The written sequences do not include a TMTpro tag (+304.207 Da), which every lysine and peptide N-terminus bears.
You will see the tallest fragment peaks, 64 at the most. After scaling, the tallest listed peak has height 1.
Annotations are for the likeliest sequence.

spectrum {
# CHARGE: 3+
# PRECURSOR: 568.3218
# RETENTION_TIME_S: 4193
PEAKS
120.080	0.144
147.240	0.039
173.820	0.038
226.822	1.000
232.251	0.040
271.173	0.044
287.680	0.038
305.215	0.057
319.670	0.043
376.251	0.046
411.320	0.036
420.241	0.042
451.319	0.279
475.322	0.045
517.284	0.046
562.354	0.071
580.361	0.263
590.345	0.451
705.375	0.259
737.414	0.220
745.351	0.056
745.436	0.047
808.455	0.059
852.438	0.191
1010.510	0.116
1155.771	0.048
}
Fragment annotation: y1 at 451.32; y2 at 580.36; b1 at 376.25; b2 at 475.32; b3 at 590.35; b4 at 737.41; b5 at 808.46; b7 at 1010.51; a3 at 562.35; imm F at 120.08; cleaved tag at 305.22
Possible peptides: {"AVDFASDIEK": 0.99}
Mods: only the fixed ones
Theoretical neutral mass: 1701.9434 Da
Backbone bonds with an ion: 8 of 9
Observed mass: 1701.944 Da
Order taken from the database: S6-D7

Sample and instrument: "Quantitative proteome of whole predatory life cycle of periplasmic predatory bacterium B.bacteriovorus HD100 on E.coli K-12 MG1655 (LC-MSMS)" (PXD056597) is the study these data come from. Sample from Bdellovibrio bacteriovorus HD100. Experimental condition: strain: HD100 and K-12 MG1655; material: cell pellet; genotype: wild type; medium: Ca/HEPES buffer. Enzyme: trypsin. Data acquired on Orbitrap Fusion Lumos.